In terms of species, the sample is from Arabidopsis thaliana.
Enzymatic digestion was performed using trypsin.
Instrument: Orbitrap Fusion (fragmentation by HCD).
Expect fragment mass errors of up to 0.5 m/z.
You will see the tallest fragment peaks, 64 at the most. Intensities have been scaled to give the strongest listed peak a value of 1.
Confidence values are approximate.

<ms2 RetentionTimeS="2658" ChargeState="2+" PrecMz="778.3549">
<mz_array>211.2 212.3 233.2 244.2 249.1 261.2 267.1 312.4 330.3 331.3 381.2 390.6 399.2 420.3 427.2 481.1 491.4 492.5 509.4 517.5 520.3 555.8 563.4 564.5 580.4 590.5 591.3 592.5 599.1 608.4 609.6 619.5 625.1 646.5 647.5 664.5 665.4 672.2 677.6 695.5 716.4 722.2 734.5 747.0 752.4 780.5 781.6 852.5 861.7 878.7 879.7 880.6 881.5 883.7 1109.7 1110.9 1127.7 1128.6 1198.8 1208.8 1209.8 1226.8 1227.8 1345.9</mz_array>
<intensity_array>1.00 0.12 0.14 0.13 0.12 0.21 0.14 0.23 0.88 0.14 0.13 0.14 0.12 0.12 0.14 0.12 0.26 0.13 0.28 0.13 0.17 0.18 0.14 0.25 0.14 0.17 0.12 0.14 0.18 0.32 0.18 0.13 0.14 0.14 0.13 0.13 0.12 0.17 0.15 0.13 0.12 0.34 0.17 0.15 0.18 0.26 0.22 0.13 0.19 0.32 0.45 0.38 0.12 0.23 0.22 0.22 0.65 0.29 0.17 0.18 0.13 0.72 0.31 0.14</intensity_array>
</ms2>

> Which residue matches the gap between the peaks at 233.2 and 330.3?
Subtraction gives 97.1, which matches the residue mass of proline (P) (97.1).

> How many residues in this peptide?
15 amino acid residues.

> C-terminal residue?
T, threonine.

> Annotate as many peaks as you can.
233.2 = y2; 312.4 = y3-H2O; 330.3 = y3; 381.2 = b3; 420.3 = b4-H2O; 491.4 = b5-H2O; 509.4 = b5; 580.4 = a6; 590.5 = b6-H2O; 608.4 = b6; 677.6 = b7-H2O; 695.5 = b7; 734.5 = b8-H2O; 752.4 = b8; 861.7 = y8; 883.7 = b9; 1109.7 = b11-H2O; 1127.7 = b11; 1128.6 = b11 13C; 1208.8 = b12-H2O; 1226.8 = b12; 1227.8 = b12 13C

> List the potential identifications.
- EHNGAVSGMEDVPIT - 0.99

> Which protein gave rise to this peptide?
Fructokinase-like 2, chloroplastic (FLN2, F4I0K2), residues 471 to 485; number of other genes with the same peptide: 3.

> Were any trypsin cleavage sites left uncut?
It has none.